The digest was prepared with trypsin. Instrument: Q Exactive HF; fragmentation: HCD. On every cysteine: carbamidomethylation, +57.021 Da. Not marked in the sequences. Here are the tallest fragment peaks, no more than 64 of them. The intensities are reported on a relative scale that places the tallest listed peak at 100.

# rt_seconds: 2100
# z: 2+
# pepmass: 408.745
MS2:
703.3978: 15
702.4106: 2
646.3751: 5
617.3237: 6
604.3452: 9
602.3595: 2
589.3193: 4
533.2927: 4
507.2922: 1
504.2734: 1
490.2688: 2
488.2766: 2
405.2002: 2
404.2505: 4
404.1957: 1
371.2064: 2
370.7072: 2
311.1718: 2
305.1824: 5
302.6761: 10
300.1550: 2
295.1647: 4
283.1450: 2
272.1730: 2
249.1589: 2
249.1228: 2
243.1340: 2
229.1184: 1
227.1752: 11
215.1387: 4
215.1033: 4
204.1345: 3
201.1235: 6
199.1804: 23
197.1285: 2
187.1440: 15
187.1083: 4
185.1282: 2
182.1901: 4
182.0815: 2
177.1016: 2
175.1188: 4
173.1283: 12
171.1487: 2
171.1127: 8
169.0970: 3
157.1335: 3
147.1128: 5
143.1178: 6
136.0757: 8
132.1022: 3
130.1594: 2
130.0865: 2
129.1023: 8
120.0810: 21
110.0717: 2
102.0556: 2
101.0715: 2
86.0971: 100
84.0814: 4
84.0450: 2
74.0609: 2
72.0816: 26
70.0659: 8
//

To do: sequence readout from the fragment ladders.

Precursor m/z = 408.745, charge = 2+, neutral mass = 815.475 Da.

Start at 19.018 (water plus a proton) and follow the y series from the C-terminus:
y1 147.1128: +128.0950 = K
y2 204.1345: +57.0217 = G
y3 305.1824: +101.0479 = T
y4 404.2505: +99.0681 = V
y5 533.2927: +129.0422 = E
y6 646.3751: +113.0824 = L/I
y7 703.3978: +57.0227 = G
The last y ion falls 113.08 short of MH+, which corresponds to L/I

With a calculated mass of 815.475 Da, LGLEVTGK is the matched peptide. These steps cannot tell L from I.

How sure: very high, 99%
Assignments: immonium V (72.0816), immonium T (74.0609), immonium E-18 (84.0450), immonium K-17 (84.0814), immonium L/I (86.0971), immonium E (102.0556), y1-18 (129.1023), y1-17 (130.0865), a2 (143.1178), y1 (147.1128), b2 (171.1127), internal VT-28 (173.1283), y2-17 (187.1083), internal VT (201.1235), y2 (204.1345), internal LE-28 (215.1387), internal EV (229.1184), internal LE (243.1340), internal GLE (300.1550), y3 (305.1824), y4 (404.2505), y5 (533.2927), y6 (646.3751), y7 (703.3978)